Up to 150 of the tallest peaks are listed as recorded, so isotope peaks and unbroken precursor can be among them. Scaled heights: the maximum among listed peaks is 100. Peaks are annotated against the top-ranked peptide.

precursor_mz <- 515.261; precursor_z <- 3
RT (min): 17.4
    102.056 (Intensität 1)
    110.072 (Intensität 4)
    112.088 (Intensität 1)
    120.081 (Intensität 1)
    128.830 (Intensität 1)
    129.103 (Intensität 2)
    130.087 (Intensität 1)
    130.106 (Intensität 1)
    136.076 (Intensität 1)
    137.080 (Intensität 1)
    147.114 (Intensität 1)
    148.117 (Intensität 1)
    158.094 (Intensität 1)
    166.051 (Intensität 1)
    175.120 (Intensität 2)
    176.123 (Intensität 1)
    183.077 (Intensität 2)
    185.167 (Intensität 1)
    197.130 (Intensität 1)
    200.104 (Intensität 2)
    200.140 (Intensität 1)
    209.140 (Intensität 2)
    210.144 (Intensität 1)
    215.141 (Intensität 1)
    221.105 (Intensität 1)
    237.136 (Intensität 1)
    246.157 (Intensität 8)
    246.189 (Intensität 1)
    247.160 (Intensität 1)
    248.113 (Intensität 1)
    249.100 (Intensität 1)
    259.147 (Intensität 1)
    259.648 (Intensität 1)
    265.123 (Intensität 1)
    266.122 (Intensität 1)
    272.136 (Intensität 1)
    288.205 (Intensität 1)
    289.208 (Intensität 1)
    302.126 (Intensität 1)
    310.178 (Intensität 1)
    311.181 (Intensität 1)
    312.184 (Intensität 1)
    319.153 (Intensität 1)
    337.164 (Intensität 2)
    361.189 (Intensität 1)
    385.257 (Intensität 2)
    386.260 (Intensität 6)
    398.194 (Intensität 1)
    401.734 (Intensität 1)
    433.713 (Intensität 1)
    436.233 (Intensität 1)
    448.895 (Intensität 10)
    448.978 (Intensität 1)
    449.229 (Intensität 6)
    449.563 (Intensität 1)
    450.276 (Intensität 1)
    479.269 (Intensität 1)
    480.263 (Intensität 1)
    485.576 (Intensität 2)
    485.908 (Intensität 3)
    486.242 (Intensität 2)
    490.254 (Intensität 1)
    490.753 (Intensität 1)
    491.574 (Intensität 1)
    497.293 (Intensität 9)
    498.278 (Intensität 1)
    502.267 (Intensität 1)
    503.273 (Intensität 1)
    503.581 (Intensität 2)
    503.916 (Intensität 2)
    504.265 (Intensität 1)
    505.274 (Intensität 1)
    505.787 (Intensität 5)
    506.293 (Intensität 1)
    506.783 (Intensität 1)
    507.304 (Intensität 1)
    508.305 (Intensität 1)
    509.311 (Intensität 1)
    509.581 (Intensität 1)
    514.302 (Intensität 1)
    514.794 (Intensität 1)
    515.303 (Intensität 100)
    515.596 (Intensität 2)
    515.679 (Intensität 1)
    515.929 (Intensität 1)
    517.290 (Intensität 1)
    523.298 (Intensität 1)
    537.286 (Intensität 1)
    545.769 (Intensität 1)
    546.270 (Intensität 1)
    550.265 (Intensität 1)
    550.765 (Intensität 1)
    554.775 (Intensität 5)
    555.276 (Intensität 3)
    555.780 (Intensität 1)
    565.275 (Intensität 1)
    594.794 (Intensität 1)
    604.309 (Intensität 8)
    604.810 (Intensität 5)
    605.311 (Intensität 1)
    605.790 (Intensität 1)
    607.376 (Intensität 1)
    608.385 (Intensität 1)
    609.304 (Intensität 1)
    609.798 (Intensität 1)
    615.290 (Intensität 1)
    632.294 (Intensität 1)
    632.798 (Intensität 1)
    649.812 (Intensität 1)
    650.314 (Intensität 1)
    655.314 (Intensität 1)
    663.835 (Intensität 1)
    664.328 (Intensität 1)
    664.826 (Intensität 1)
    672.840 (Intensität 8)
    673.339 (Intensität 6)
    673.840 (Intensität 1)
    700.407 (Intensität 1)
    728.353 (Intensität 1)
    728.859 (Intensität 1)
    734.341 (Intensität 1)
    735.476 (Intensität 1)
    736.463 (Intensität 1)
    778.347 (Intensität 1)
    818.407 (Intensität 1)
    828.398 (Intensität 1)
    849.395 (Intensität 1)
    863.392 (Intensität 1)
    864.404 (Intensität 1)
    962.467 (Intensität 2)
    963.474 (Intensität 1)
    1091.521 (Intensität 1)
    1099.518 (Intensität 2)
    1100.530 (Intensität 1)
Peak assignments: 175.120 [y1 +R], 246.157 [y2 +A], 361.189 [y3 +D], 517.290 [y4 +R], 259.147 [y4++], 398.194 [y6++ +YD], 433.713 [y7++ +A], 490.254 [y8++ +L], 554.775 [y9++ +E], 604.309 [y10++ +V], 672.840 [y11++ +H], 448.895 [y11+++], 200.104 [b2 +AQ], 337.164 [b3 +H], 436.233 [b4 +V], 565.275 [b5 +E], 649.812 [b11++], 158.094 [y1-NH3], 615.290 [y5-NH3], 778.347 [y6-NH3], 849.395 [y7-NH3], 962.467 [y8-NH3], 1091.521 [y9-NH3], 545.769 [y9-H2O++], 663.835 [y11-H2O++], 664.328 [y11-NH3++], 728.353 [y12-NH3++], 183.077 [b2-NH3], 319.153 [b3-H2O], 509.581 [precursor-NH3+++], 209.140 [internal-HV-CO], 237.136 [internal-HV], 272.136 [internal-DR], 102.056 [imm(E)], 110.072 [imm(H)], 112.088 [imm(R-NH3)], 136.076 [imm(Y)], 137.080 [imm(Y) isotope], 176.123 [y1 isotope], 210.144 [internal-HV-CO isotope], 247.160 [y2 isotope], 259.648 [y4++ isotope], 449.229 [y11+++ isotope], 449.563 [y11+++ 2nd isotope], 490.753 [y8++ isotope], 546.270 [y9-H2O++ isotope], 555.276 [y9++ isotope], 555.780 [y9++ 2nd isotope], 604.810 [y10++ isotope], 605.311 [y10++ 2nd isotope], 650.314 [b11++ isotope], 664.826 [y11-NH3++ isotope], 673.339 [y11++ isotope], 673.840 [y11++ 2nd isotope], 728.859 [y12-NH3++ isotope], 963.474 [y8-NH3 isotope]
ID: AQHVELAYDRDAR
Confidence in the match: very high
Next best: none close
Matched intensity: 37%
From protein: Uncharacterized protein (SAMN02745219_02948, A0A1M6KQQ0)
Neutral mass: 1542.761 Da
Cleavage: one end was not made by the enzyme
Order not shown by the fragments: A1-Q2, Y8-D9

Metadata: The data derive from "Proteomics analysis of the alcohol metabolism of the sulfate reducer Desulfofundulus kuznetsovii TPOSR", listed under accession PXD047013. The biological material was derived from Desulfofundulus sp. TPOSR. Sample details: strain: TPOSR (DSM 110707); genome: GCF_011393055.1; material: cells; treatment: lactate (20 mM) as electron donor; time: mid-exponential phase. Protein digestion was performed with trypsin. Setup: Orbitrap Exploris 480, HCD.